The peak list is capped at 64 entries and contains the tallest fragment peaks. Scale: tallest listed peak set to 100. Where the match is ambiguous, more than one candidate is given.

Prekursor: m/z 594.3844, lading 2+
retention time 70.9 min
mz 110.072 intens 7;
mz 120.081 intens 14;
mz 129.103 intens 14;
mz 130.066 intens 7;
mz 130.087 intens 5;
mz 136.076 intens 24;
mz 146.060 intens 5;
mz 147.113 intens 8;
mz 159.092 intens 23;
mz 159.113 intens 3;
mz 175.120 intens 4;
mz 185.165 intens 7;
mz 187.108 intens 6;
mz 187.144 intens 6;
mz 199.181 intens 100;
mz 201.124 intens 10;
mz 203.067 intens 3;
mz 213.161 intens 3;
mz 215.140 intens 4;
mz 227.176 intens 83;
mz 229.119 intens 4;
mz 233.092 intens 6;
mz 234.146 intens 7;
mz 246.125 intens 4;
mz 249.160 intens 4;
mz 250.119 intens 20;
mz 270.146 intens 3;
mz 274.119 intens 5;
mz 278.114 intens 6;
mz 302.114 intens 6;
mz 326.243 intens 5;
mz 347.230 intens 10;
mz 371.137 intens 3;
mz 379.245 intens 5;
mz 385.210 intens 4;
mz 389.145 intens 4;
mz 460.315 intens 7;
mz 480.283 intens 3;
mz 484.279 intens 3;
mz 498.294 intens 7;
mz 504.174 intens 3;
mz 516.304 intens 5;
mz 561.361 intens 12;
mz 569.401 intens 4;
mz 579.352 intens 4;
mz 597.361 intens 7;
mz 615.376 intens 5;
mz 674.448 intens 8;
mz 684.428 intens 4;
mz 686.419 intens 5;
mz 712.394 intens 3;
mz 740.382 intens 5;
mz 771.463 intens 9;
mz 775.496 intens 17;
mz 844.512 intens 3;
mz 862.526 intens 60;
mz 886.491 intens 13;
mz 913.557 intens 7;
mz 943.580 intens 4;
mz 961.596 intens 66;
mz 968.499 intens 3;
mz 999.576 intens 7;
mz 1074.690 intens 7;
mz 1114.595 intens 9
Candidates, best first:
  LLVSTLTLLSK 99%
Modifications: none
Monoisotopic mass: 1186.7537 Da
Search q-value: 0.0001
Measured neutral mass: 1186.754 Da
Marked peaks:
| m/z | ion |
|---|---|
| 129.10 | y1-18 |
| 130.09 | y1-17 |
| 147.11 | y1 |
| 159.11 | int VS-28 |
| 185.17 | int LV-28 |
| 187.11 | int VS |
| 187.14 | int TL-28 |
| 199.18 | a2 |
| 201.12 | int LS |
| 213.16 | int LV |
| 215.14 | int TL |
| 227.18 | b2 |
| 234.15 | y2 |
| 326.24 | b3 |
| 347.23 | y3 |
| 379.25 | y7-18^2 |
| 460.32 | y4 |
| 561.36 | y5 |
| 674.45 | y6 |
| 775.50 | y7 |
| 844.51 | y8-18 |
| 862.53 | y8 |
| 943.58 | y9-18 |
| 961.60 | y9 |
| 1074.69 | y10 |

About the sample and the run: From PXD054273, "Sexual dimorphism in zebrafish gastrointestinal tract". Sampled organism(s): Danio rerio. The sample: material: gastrointestinal tract. The protein sample was treated with trypsin for digestion. The peptide ions were fragmented by HCD; the mass spectrometer was Q Exactive HF.